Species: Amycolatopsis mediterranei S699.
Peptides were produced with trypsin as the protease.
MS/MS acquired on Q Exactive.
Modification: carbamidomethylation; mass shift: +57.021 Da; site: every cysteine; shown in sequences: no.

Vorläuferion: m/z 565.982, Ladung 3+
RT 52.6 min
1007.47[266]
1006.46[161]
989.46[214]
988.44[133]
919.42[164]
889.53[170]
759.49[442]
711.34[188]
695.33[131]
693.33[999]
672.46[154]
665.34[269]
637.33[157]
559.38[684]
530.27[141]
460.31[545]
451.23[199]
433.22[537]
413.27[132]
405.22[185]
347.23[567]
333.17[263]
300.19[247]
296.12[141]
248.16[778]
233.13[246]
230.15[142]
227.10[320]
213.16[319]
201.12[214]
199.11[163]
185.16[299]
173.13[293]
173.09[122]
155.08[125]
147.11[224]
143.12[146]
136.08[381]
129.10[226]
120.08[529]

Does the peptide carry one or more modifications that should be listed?
No, none to report.

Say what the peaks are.
129.10: y1-18
136.08: immonium Y
147.11: y1
173.09: a2
173.13: internal-SL-28
185.16: internal-LV-28
199.11: internal-PE-28
201.12: internal-SL
213.16: internal-LV
227.10: internal-PE
230.15: y2-18
248.16: y2
300.19: internal-SLV
347.23: y3
413.27: internal-SLVI
433.22: b4-18
451.23: b4
460.31: y4
530.27: b5-18
559.38: y5
672.46: y6
693.33: b6-18
711.34: b6
759.49: y7
919.42: b8-18
1006.46: b9-18

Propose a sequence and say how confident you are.
EALHPYPESLVIVTK
Est. probability: 99%